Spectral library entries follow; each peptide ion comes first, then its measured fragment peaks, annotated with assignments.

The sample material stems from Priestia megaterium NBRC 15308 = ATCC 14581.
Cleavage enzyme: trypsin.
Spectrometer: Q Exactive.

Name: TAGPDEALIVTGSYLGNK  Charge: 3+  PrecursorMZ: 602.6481
938.493 = 24 [y9]
839.424 = 63 [y8]
755.357 = 31 [b8]
738.373 = 79 [y7]
737.345 = 50 [b8-H2O]
720.353 = 14
717.383 = 58
681.352 = 29 [y6]
642.274 = 15 [b7]
624.261 = 39 [b7-H2O]
553.225 = 14 [b6-H2O]
531.302 = 97
432.233 = 56
431.260 = 44 [y4]
413.165 = 18 [internal-PDEA]
344.170 = 15
342.128 = 19 [internal-PDE]
318.177 = 65 [y3]
290.112 = 18
283.140 = 25
270.108 = 20 [internal-GPD]
261.156 = 30 [y2]
243.133 = 52
229.118 = 27
226.119 = 14 [internal-AGP]
215.139 = 16
213.086 = 18 [internal-PD]
201.123 = 27 [internal-VT]
187.087 = 17
185.165 = 18
175.119 = 66
173.128 = 19 [internal-VT-CO]
159.091 = 70
158.092 = 14
147.112 = 19 [y1]
145.097 = 49 [a2]
136.076 = 50 [Y immonium]
132.080 = 18
130.065 = 18
129.102 = 100 [y1-H2O]
P(correct): 99%

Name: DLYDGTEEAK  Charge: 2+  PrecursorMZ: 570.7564
749.328 = 4 [y7]
634.304 = 5 [y6]
626.272 = 2
554.268 = 3
543.299 = 5
456.292 = 3
329.181 = 3 [y3-H2O]
268.645 = 2
251.103 = 2
233.092 = 4
229.117 = 10 [b2]
226.082 = 2
218.149 = 5 [y2]
215.139 = 2
212.104 = 2
201.123 = 100 [a2]
184.096 = 2
183.112 = 13
182.092 = 3
175.119 = 9
156.101 = 5
155.117 = 2
154.097 = 2
147.113 = 4 [y1]
145.097 = 5
141.102 = 6
138.091 = 4
136.076 = 59 [Y immonium]
130.086 = 5 [y1-NH3]
129.102 = 13 [y1-H2O]
120.081 = 5
119.049 = 4
112.087 = 2
104.053 = 5
101.071 = 6
91.055 = 5
88.040 = 3 [a1]
86.097 = 32 [L/I immonium]
84.081 = 8 [K-NH3 immonium]
84.045 = 7 [E-H2O immonium]
P(correct): 99%

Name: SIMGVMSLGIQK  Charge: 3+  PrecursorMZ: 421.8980
645.393 = 11 [y6]
558.361 = 6 [y5]
470.244 = 4 [b5-H2O]
460.260 = 3
445.277 = 33 [y4]
389.184 = 4 [b4]
388.255 = 3 [y3]
371.175 = 11 [b4-H2O]
357.160 = 5
356.201 = 4
330.148 = 3
326.153 = 4
314.153 = 5 [b3-H2O]
312.136 = 2
299.171 = 3 [internal-GIQ]
288.137 = 10 [internal-MGV]
275.171 = 9 [y2]
260.142 = 4
258.144 = 32 [y2-NH3]
257.160 = 12 [y2-H2O]
255.170 = 4
242.150 = 3 [internal-IQ]
240.134 = 9
239.151 = 7
227.176 = 3
201.123 = 16 [b2]
189.069 = 18 [internal-MG]
173.128 = 100 [a2]
171.113 = 8 [internal-LG]
161.074 = 3 [internal-MG-CO]
155.118 = 4
147.113 = 7 [y1]
143.118 = 12 [internal-LG-CO]
130.086 = 6 [y1-NH3]
129.102 = 18 [y1-H2O]
129.066 = 2
128.107 = 10
105.066 = 3
104.053 = 50 [M immonium]
101.071 = 10 [Q immonium]
P(correct): 99%

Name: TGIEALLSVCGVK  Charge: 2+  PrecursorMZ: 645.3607
889.513 = 19 [y9]
705.395 = 41 [y7]
592.310 = 28 [y6]
406.210 = 31 [y4]
390.183 = 55
389.179 = 40 [y4-NH3]
368.198 = 16
367.217 = 42
366.214 = 35
340.205 = 37
338.219 = 56
285.156 = 48
274.118 = 17
267.145 = 36
261.123 = 69
260.196 = 23
246.124 = 48
243.133 = 23
233.128 = 92
228.134 = 41
215.139 = 24
211.107 = 20
210.123 = 28
208.108 = 18
200.139 = 34
187.086 = 68
183.112 = 34
182.129 = 33
159.091 = 21
159.076 = 26 [b2]
147.113 = 42 [y1]
136.076 = 32
132.081 = 35
130.086 = 38 [y1-NH3]
130.065 = 46
129.102 = 100 [y1-H2O]
120.081 = 83
115.087 = 17
115.050 = 33
101.071 = 34
P(correct): 99%